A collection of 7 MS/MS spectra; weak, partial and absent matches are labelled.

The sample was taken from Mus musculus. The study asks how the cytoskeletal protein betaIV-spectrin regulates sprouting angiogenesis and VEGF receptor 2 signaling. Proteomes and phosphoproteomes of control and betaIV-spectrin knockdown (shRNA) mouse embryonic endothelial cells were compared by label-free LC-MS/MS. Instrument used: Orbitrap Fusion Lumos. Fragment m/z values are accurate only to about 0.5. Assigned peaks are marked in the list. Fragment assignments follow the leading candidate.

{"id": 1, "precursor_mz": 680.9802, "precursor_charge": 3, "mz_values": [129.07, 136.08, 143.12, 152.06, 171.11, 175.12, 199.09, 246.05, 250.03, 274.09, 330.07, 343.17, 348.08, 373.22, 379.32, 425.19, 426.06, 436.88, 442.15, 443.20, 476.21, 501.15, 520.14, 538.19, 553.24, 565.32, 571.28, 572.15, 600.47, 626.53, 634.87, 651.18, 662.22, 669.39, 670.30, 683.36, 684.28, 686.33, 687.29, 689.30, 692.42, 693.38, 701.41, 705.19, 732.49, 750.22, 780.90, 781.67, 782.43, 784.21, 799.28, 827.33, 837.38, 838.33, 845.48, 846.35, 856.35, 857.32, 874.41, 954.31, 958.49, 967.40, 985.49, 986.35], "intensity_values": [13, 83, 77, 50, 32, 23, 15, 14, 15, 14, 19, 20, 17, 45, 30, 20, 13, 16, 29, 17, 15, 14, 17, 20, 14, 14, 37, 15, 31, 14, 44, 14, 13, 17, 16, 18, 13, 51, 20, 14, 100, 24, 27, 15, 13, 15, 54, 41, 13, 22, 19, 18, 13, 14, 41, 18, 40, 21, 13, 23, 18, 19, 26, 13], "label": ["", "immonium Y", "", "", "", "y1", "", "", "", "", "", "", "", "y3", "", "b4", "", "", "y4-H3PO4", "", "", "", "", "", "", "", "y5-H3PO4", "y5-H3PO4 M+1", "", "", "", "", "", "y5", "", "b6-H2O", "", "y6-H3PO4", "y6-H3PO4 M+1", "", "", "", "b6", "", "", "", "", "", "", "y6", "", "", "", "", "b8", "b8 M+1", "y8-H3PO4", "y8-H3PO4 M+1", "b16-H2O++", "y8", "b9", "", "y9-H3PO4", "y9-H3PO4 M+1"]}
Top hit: ISHSLYSGIEGLDES[+79.9663]PTR
Assignment confidence: firm, 98%
Chemical formula: C84H134N23O34P
Calculated monoisotopic mass: 2039.9201 Da
Precursor mass error: -0.7 ppm
Matched intensity: 39%

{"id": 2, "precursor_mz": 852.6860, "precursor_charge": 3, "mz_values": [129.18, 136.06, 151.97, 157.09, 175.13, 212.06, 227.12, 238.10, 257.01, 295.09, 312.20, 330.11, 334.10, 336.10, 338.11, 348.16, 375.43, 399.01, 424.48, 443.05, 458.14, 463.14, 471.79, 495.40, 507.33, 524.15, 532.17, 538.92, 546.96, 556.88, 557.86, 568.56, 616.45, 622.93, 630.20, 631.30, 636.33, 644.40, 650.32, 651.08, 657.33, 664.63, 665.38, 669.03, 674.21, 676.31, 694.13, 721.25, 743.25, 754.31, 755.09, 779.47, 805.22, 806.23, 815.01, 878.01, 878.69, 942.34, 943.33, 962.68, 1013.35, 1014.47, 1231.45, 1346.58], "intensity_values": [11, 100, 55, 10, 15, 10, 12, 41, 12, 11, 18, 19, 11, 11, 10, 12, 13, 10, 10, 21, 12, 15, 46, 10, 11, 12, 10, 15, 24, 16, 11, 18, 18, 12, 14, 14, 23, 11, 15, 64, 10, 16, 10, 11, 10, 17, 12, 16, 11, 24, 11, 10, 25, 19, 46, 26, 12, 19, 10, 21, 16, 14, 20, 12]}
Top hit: no peptide assigned

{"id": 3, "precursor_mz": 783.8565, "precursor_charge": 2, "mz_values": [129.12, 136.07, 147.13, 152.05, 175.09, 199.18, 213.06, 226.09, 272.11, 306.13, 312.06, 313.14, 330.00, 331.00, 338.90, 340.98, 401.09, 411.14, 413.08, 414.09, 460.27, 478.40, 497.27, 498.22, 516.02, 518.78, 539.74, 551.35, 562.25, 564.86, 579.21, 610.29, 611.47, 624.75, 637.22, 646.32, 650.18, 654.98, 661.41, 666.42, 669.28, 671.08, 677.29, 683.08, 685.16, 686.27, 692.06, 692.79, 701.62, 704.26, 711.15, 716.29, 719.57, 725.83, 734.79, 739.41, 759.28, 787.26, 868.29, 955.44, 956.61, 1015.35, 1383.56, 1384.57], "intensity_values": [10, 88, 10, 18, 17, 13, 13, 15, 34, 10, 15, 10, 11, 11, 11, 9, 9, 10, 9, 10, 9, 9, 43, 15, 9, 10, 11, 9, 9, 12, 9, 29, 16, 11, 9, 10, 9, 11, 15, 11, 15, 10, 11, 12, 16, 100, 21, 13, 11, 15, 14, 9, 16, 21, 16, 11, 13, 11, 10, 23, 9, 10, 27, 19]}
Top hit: no reliable match

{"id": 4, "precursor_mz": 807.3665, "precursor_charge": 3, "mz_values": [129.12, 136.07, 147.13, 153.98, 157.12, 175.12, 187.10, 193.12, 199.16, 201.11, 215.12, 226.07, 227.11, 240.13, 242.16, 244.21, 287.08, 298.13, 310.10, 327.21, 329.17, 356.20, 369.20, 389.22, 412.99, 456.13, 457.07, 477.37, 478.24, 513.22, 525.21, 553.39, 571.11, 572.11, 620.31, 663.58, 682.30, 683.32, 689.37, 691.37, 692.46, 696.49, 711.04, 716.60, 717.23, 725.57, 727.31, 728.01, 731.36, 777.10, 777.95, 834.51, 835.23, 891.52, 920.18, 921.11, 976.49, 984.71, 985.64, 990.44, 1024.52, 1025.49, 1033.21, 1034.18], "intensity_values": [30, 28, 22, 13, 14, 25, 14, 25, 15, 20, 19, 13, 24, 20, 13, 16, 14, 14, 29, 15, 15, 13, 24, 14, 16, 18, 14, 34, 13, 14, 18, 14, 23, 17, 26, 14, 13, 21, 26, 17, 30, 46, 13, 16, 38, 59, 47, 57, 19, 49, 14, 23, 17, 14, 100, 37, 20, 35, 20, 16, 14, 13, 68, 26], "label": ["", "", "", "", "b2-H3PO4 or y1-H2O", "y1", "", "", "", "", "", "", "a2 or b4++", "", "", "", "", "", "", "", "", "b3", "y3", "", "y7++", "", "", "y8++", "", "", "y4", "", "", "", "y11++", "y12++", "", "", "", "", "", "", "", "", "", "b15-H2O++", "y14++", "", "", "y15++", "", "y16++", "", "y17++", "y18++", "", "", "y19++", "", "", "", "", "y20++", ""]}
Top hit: SS[+79.9663]TPEGNDVAGSLGDEGLERPPR
Assignment confidence: tentative, 45%
Other candidates: S[+79.9663]STPEGNDVAGSLGDEGLERPPR (tentative, 40%); SST[+79.9663]PEGNDVAGSLGDEGLERPPR (speculative, 15%)
The site of the modification is ambiguous.

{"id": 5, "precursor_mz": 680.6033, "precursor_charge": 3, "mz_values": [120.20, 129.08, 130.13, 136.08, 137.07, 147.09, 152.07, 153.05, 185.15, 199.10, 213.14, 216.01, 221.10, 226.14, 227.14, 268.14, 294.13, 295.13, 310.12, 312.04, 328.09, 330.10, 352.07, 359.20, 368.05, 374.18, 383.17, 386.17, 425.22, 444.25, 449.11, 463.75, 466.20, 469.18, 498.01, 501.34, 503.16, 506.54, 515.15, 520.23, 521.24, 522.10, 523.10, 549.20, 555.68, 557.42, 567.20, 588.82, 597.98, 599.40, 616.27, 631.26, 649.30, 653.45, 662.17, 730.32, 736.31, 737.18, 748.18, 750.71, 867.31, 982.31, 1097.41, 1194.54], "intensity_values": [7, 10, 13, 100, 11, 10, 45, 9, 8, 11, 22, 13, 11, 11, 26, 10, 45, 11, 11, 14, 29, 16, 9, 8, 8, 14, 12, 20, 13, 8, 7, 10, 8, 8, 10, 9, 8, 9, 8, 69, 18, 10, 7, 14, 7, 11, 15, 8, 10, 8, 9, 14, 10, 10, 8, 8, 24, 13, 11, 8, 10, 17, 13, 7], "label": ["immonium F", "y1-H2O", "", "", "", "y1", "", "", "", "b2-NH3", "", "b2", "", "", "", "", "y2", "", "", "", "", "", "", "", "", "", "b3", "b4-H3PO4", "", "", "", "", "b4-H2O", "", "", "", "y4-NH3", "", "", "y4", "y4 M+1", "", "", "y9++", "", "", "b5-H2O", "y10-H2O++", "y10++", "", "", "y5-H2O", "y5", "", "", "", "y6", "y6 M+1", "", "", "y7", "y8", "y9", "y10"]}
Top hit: SQS[+79.9663]TTFNPDDMSEPEFK
Assignment confidence: fair, 80%
Other candidates: SQST[+79.9663]TFNPDDMSEPEFK (speculative, 10%)
The site of the modification is ambiguous.

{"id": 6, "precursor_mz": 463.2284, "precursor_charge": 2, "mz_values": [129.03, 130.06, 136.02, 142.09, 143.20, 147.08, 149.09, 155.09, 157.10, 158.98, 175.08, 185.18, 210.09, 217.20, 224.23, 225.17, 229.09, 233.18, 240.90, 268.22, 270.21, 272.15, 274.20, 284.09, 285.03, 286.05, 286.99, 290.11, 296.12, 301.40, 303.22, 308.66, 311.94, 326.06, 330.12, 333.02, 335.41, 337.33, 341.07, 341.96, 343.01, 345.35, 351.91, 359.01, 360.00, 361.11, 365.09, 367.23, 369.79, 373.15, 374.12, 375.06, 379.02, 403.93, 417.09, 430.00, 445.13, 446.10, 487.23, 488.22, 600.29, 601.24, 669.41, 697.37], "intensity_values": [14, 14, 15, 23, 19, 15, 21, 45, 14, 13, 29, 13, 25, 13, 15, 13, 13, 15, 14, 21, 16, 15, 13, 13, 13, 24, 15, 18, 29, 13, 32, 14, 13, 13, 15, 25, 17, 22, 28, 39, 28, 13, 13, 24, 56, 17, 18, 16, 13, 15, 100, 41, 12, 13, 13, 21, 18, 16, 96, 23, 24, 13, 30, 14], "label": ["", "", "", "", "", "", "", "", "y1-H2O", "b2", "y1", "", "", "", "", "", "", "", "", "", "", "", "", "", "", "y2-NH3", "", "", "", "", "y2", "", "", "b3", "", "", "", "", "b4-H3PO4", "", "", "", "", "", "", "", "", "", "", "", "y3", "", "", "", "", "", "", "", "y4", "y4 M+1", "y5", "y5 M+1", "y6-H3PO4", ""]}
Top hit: ASS[+79.9663]LLAQR
Assignment confidence: good, 85%
Other candidates: AS[+79.9663]SLLAQR (speculative, 15%)
The site of the modification is ambiguous.
Chemical formula: C35H65N12O15P
Calculated monoisotopic mass: 924.4430 Da
Precursor mass error: -0.8 ppm
Matched intensity: 31%

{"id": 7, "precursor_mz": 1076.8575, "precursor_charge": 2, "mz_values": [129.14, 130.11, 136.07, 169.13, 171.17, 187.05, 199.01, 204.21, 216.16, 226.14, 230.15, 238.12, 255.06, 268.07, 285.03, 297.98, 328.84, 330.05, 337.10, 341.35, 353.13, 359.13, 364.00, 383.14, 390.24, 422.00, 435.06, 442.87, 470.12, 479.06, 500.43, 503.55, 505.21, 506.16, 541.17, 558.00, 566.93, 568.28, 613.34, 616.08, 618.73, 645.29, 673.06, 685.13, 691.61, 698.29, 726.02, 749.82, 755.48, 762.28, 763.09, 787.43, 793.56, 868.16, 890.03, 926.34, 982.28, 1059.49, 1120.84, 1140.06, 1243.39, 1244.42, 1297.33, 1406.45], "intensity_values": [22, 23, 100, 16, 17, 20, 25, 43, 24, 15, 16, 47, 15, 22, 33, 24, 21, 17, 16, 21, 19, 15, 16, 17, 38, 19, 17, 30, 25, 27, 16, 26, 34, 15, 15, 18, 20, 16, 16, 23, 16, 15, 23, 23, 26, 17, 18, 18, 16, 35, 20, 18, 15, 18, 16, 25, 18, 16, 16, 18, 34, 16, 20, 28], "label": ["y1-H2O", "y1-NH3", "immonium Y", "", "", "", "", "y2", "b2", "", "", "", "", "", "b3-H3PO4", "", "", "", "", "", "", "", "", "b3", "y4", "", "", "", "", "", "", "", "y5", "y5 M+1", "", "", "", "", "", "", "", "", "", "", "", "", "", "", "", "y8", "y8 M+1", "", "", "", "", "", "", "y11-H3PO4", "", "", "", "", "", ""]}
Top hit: TNS[+79.9663]PAYS[+79.9663]DIS[+79.9663]DAGEDGEGK
Assignment confidence: fair, 65%
Other candidates: TNS[+79.9663]PAY[+79.9663]SDIS[+79.9663]DAGEDGEGK (speculative, 25%)
The site of the modification is ambiguous.